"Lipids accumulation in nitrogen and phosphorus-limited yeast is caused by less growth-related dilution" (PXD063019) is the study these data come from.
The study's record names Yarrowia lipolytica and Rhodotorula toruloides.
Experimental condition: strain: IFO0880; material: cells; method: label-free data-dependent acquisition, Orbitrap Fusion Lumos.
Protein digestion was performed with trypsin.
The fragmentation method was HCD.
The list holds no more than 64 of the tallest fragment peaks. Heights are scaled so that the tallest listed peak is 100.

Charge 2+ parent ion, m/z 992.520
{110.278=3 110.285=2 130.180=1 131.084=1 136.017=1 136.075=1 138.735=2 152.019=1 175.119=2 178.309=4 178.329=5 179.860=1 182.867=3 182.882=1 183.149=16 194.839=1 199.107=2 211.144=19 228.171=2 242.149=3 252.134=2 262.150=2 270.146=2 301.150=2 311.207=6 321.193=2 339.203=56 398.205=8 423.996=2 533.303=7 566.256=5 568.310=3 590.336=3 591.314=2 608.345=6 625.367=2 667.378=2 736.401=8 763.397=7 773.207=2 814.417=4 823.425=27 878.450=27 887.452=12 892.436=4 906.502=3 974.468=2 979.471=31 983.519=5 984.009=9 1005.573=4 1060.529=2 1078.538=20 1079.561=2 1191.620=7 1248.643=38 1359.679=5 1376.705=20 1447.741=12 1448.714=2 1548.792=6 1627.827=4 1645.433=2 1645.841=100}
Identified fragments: y_16 1645.841; b_3 339.203; y_12 1248.643; y_9 979.471; y_16++ 823.425; y_17-H2O++ 878.450; y_13 1376.705; y_10 1078.538; b_2 211.144; a_2 183.149; y_14 1447.741; y_17++ 887.452; precursor-NH3++ 984.009; internal-QPTA 398.205; b_7 736.401; y_5 533.303; y_11 1191.620; y_7 763.397; y_15 1548.792; a_3 311.207; b_6 608.345; y_13-NH3 1359.679; precursor-H2O++ 983.519; b_10 1005.573; y_16-H2O 1627.827; y_8 892.436; y_16-H2O++ 814.417; internal-LQ 242.149; b_9 906.502; internal-PTAQGL 568.310; b_6-H2O 590.336; y_2 262.150; b_3-H2O 321.193; y_1 175.119; b_6-NH3 591.314; y_10-H2O 1060.529; internal-TAQ 301.150; internal-PTA 270.146; internal-PT 199.107; internal-PTA-H2O 252.134
Match: PLQPTAQGLVSETEGTLSR (confidence 99%)
PTMs: none | Formula: C84H142N24O31 | Monoisotopic mass: 1983.0273 Da | Share of listed intensity explained: 90% | Backbone bonds with an ion: 14 of 18 | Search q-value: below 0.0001 | Neutral mass: 1983.025 Da | Peptide ends: one end was not made by the enzyme | Residues whose order the peaks leave open: P1-L2, T13-E14, G15-L17